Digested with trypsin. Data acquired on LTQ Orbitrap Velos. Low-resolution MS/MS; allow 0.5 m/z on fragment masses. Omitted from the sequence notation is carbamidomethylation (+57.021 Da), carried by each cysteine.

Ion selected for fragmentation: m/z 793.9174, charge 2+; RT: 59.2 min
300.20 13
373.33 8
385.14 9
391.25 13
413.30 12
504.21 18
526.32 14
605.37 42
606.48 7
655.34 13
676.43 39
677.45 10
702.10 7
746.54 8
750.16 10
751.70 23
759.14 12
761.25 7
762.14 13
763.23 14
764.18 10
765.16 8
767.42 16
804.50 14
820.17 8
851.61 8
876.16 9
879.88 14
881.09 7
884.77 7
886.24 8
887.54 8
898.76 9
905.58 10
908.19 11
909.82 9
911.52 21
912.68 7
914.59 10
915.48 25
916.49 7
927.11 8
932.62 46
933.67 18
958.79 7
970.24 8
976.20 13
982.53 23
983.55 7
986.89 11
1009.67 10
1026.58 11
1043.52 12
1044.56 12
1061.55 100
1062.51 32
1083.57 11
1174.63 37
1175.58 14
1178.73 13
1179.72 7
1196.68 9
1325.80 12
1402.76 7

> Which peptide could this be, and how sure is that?
IADLLEQQATLEDK (prob. 99%)

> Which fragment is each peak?
y3 391.25
y4 504.21
y5 605.37
y6 676.43
y7 804.50
y8 932.62
y9 1061.55
y10 1174.63
y12 1402.76
y12++ 702.10
b3 300.20
b4 413.30
b5 526.32
b6 655.34
b8 911.52
b9 982.53
b10 1083.57
b11 1196.68
b12 1325.80
y8-NH3 915.48
y9-H2O 1043.52
y9-NH3 1044.56
b11-H2O 1178.73
y5 13C 606.48
y6 13C 677.45
b8 13C 912.68
y8-NH3 13C 916.49
y8 13C 933.67
b9 13C 983.55
y9 13C 1062.51
y10 13C 1175.58

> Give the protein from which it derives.
Outer dense fiber protein 2 (ODF2, Q5ZKK5), residues 467 to 480.

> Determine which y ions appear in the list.
y3, y4, y5, y6, y7, y8, y9, y10 and y12.